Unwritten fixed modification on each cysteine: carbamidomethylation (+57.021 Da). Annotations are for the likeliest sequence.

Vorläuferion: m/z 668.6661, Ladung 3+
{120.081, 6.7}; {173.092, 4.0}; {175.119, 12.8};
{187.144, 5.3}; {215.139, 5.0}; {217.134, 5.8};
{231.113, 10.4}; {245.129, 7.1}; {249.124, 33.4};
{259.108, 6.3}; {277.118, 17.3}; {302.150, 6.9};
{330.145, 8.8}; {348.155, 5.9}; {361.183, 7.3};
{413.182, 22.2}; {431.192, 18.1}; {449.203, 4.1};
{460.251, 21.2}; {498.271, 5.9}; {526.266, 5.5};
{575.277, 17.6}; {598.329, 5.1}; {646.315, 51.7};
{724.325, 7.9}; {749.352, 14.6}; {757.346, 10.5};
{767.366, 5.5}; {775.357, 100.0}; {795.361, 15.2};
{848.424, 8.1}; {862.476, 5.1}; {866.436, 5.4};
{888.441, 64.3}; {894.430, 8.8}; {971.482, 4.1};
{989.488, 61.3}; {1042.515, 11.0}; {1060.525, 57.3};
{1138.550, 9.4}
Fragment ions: [(724.325, "y6"), (795.361, "y7 +A"), (894.430, "y8 +V"), (1138.550, "y10 +PF"), (767.366, "b8"), (866.436, "b9 +V"), (749.352, "b8-H2O"), (848.424, "b9-H2O"), (120.081, "imm. F")]
Putative peptide: VAHGDTVSVPFVAYDQNGK [very likely, 90%]
Modifications: none | Chemical formula: C89H134N24O29 | Error: +0.8 ppm | Matched intensity: 12% | Bond coverage: 5 of 18 | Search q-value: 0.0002 | Precursor neutral mass: 2002.976 Da

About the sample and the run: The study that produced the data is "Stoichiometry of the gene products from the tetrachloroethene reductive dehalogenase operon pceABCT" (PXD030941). Digested with trypsin. For these measurements the instrument was Orbitrap Exploris 480.